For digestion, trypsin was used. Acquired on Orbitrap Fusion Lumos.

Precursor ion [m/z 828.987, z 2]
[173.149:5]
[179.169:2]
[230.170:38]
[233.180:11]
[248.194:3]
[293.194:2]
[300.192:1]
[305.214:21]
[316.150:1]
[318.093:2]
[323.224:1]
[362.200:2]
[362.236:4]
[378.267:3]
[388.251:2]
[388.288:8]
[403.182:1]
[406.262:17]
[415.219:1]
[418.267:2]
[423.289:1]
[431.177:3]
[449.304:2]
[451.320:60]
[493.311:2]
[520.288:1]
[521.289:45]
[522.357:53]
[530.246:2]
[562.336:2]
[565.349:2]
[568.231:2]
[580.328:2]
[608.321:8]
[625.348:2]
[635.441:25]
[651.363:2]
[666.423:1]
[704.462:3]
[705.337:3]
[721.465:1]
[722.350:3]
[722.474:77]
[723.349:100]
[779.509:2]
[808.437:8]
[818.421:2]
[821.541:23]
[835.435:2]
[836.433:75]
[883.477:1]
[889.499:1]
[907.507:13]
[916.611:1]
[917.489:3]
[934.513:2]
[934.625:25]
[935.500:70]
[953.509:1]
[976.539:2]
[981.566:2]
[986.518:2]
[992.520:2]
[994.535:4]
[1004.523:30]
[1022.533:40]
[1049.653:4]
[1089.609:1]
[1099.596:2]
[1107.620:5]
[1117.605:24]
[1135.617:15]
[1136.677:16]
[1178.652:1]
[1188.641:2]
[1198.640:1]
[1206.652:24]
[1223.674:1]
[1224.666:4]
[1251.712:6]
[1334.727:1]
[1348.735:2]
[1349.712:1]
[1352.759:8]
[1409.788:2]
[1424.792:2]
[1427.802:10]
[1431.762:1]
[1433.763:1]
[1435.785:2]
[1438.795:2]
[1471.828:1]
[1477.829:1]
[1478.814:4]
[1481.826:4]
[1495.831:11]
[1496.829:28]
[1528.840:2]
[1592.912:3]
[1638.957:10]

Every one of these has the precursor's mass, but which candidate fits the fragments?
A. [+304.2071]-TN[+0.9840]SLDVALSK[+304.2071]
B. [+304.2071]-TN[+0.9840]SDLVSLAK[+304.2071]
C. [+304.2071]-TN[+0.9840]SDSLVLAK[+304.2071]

Pick B, [+304.2071]-TN[+0.9840]SDLVSLAK[+304.2071].

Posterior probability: 99%
Identified fragments:
  300.19 LVS internal
  305.21 whole tag
  316.15 SDL internal
  318.09 N[+0.9840]SD internal
  378.27 a1
  406.26 b1
  415.22 SDLV internal
  431.18 N[+0.9840]SDL internal
  451.32 y1
  521.29 b2
  522.36 y2
  580.33 a3
  608.32 b3
  635.44 y3
  704.46 y4-H2O
  705.34 b4-H2O
  722.47 y4
  723.35 b4
  808.44 a5
  818.42 b5-H2O
  821.54 y5
  836.43 b5
  907.51 a6
  916.61 y6-H2O
  917.49 b6-H2O
  934.63 y6
  935.50 b6
  994.54 a7
  1004.52 b7-H2O
  1022.53 b7
  1049.65 y7
  1107.62 a8
  1117.61 b8-H2O
  1135.62 b8
  1136.68 y8
  1178.65 a9
  1188.64 b9-H2O
  1206.65 b9
  1251.71 y9